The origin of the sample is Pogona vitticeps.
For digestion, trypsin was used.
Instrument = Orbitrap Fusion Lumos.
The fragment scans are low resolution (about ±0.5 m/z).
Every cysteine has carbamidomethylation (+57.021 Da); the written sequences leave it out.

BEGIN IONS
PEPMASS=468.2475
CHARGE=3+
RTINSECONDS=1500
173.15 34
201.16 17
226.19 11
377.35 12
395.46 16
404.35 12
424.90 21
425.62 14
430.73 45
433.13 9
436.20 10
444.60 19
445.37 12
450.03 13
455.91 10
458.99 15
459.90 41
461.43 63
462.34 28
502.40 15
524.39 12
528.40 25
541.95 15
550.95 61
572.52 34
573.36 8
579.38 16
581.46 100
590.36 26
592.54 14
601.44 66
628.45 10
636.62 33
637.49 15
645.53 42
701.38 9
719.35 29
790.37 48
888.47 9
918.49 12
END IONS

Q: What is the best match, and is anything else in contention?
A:
#1 LKNEKAEEGGTAR: 99%

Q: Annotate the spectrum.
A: 404.35 -> y4, 461.43 -> y5, 590.36 -> y6, 719.35 -> y7, 790.37 -> y8, 918.49 -> y9, 459.90 -> y9^2, 524.39 -> y10^2, 581.46 -> y11^2, 645.53 -> y12^2, 430.73 -> y12^3, 579.38 -> b11^2